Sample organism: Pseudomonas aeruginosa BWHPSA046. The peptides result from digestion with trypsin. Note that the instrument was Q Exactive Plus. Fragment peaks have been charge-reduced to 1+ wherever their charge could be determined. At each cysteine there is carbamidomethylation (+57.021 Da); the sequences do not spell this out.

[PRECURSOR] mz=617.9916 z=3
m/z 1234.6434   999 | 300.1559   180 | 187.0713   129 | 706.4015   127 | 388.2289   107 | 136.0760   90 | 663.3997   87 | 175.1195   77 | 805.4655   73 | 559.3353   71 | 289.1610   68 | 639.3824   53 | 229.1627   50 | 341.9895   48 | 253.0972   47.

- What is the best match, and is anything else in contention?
  DALAYEIDGVVFK(+43.01)VNR
Confidence: probable

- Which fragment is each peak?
    136.0760 Imm-Y
  175.1195 y1
  187.0713 b2
  289.1610 y2
  300.1559 b3
  388.2289 y3
  559.3353 y4
  706.4015 y5
  805.4655 y6

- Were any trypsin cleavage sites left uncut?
  Zero missed sites.

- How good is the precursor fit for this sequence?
  Calculated m/z: 617.9915; error: +0.2 ppm.

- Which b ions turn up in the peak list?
  b2 and b3.